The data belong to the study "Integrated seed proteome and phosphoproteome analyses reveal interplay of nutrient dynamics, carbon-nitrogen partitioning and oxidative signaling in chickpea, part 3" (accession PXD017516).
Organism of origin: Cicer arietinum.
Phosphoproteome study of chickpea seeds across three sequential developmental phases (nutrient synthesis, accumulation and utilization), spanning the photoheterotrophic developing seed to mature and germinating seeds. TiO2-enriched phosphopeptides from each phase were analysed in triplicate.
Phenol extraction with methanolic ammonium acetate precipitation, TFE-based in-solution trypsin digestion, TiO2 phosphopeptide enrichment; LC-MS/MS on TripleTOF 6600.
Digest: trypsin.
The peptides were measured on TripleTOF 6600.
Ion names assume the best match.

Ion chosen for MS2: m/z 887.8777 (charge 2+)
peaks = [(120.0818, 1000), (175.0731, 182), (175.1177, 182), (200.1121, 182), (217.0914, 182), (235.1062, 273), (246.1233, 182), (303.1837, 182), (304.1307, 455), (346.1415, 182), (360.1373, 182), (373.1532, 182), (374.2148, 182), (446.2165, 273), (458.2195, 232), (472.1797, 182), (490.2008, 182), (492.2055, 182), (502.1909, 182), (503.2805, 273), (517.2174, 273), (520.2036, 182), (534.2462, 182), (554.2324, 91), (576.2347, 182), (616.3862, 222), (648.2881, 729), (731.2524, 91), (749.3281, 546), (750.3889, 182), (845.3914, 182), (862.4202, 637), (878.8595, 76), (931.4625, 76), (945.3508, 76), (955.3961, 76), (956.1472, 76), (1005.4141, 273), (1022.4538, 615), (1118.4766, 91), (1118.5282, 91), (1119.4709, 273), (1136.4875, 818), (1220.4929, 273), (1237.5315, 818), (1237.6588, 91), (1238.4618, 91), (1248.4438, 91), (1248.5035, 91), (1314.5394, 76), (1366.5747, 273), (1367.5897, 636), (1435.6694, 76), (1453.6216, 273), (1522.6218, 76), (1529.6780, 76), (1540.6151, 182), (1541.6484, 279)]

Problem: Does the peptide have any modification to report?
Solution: Yes, the peptide bears carbamidomethylation on C8 and carbamidomethylation on C12.

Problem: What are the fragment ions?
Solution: y1 = 175.1177, y3 = 374.2148, y4 = 534.2462, y5 = 648.2881, y6 = 749.3281, y7 = 862.4202, y8 = 1022.4538, y9 = 1136.4875, y10 = 1237.5315, y11 = 1366.5747, y12 = 1453.6216, b2 = 235.1062, y4-NH3 = 517.2174, y7-NH3 = 845.3914, y8-NH3 = 1005.4141, y9-H2O = 1118.4766, y9-NH3 = 1119.4709, y10-NH3 = 1220.4929, y13-H2O = 1522.6218, b3-H2O = 304.1307, b5-H2O = 520.2036, precursor-H2O++ = 878.8595, Imm-F = 120.0818

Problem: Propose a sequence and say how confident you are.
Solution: FSSSETNC(+57.02)LTNC(+57.02)AQR [firm, 99%]